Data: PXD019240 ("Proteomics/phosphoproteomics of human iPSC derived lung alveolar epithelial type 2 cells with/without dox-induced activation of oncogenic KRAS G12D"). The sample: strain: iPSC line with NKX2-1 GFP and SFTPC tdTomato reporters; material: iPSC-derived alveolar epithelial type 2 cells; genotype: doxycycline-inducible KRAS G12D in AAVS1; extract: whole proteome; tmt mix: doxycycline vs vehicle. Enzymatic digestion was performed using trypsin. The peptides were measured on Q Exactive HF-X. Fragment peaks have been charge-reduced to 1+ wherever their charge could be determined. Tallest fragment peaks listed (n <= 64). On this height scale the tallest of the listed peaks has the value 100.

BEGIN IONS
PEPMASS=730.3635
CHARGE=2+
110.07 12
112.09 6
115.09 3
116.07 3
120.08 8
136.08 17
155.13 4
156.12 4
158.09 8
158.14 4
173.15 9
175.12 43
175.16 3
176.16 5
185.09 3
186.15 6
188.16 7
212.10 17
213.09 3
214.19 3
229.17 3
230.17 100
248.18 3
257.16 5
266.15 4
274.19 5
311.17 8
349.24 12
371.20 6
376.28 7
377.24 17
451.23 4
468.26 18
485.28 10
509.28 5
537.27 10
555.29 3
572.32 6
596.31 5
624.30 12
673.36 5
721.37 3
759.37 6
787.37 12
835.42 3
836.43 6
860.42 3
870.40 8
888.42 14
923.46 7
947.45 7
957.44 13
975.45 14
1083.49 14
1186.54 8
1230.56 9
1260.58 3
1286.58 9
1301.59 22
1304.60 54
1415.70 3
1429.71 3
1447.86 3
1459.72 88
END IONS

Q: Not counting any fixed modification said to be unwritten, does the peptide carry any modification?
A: Yes, it is modified: a TMT 6/10/11-plex tag on the N-terminus and carbamidomethylation on C2.

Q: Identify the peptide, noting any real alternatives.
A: [+229.1629]-FC[+57.0215]SYTSPNVR
Match confidence: high, 99%

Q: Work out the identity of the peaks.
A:
y1	175.12
y2	274.19
y4	485.28
y5	572.32
y6	673.36
y7	836.43
y8	923.46
y9	1083.49
b1	377.24
b2	537.27
b3	624.30
b4	787.37
b5	888.42
b6	975.45
b8	1186.54
y1-NH3	158.09
y2-NH3	257.16
y3-NH3	371.20
y4-NH3	468.26
y5-NH3	555.29
b5-H2O	870.40
b6-H2O	957.44
a1	349.24
a2	509.28
a3	596.31
a4	759.37
a5	860.42
a6	947.45
precursor-H2O++	721.37
precursor	1459.72
internal SP	185.09
internal PN	212.10
internal PNV	311.17
immonium R-NH3	112.09
immonium F	120.08
immonium Y	136.08
whole tag	230.17

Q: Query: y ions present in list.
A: y1, y2, y4, y5, y6, y7, y8 and y9.

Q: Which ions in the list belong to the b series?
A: b1, b2, b3, b4, b5, b6 and b8.

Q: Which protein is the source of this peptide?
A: Zinc finger protein 462 (ZNF462, Q96JM2), residues 929 to 938.